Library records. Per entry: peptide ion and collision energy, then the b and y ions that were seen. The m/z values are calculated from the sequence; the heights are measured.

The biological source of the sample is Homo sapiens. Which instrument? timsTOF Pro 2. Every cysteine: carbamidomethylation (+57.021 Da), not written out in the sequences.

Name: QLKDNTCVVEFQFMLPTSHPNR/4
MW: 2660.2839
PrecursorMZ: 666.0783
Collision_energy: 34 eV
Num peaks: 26
356.180 43 y6++
386.215 42 y3+
404.707 40 y7++
430.700 50 b7++
461.249 52 y8++
485.272 7 b4+
523.274 34 y4+
526.769 40 y9++
529.769 64 b9++
599.315 26 b5+
600.303 9 y10++
610.306 39 y5+
700.362 21 b6+
711.353 28 y6+
731.853 58 b12++
737.867 100 y12++
802.388 35 y13++
805.388 29 b13++
808.406 97 y7+
851.922 29 y14++
860.393 39 b7+
921.490 77 y8+
959.461 16 b8+
1052.531 40 y9+
1058.530 26 b9+
1210.578 23 y20++

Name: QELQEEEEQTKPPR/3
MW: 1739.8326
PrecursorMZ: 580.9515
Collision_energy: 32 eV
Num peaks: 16
258.108 26 b2+
369.224 100 y3+
371.193 45 b3+
497.319 56 y4+
499.251 31 b4+
557.280 30 y9++
598.367 39 y5+
621.802 48 y10++
628.294 27 b5+
685.831 65 y11++
726.426 48 y6+
742.373 39 y12++
757.336 24 b6+
806.894 36 y13++
855.468 15 y7+
984.511 24 y8+

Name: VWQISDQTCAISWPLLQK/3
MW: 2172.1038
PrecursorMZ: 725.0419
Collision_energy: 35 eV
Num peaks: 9
388.255 100 y3+
414.214 41 b3+
501.340 70 y4+
527.298 72 b4+
598.392 78 y5+
784.472 99 y6+
871.504 60 y7+
984.588 45 y8+
1055.625 26 y9+

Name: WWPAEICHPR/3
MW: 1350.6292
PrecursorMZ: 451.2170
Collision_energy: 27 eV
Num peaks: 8
272.172 54 y2+
341.676 74 y5++
409.231 46 y3+
490.243 85 y8++
569.261 51 y4+
682.345 99 y5+
811.388 62 y6+
882.425 100 y7+

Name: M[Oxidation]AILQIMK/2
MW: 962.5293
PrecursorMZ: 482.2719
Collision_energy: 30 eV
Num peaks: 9
278.153 24 y2+
332.164 95 b3+
391.237 28 y3+
445.248 47 b4+
519.296 55 y4+
632.380 100 y5+
686.391 43 b6+
745.464 41 y6+
816.501 41 y7+

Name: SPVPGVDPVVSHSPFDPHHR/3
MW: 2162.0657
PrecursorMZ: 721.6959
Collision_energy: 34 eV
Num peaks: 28
284.160 51 b3+
381.213 42 b4+
438.235 39 b5+
453.222 44 y7++
496.738 39 y8++
537.303 35 b6+
546.290 46 y4+
565.268 64 y9++
586.309 76 b12++
608.784 37 y10++
629.825 33 b13++
652.330 32 b7+
661.316 15 y5+
749.383 36 b8+
756.379 36 y13++
808.385 32 y6+
809.399 77 b16++
813.892 46 y14++
863.426 37 y15++
891.937 42 y16++
905.438 31 y7+
940.464 100 y17++
989.998 41 y18++
992.470 22 y8+
994.984 40 b19++
1038.524 34 y19++
1129.529 30 y9+
1315.629 18 y11+

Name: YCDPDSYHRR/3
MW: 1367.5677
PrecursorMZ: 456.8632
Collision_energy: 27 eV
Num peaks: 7
359.691 57 y5++
417.204 61 y6++
439.128 19 b3+
465.731 100 y7++
523.244 63 y8++
603.259 86 y9++
718.374 32 y5+

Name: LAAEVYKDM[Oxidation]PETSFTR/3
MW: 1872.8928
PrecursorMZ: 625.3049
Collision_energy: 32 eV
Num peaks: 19
256.166 56 b3+
385.208 65 b4+
484.277 67 b5+
510.267 68 y4+
519.252 96 b9++
611.315 67 y5+
614.287 89 y10++
695.819 90 y11++
740.357 63 y6+
745.353 62 y12++
809.875 48 y13++
837.410 100 y7+
845.393 76 y14++
880.912 56 y15++
890.462 63 b8+
984.445 37 y8+
1037.497 29 b9+
1099.472 48 y9+
1227.567 26 y10+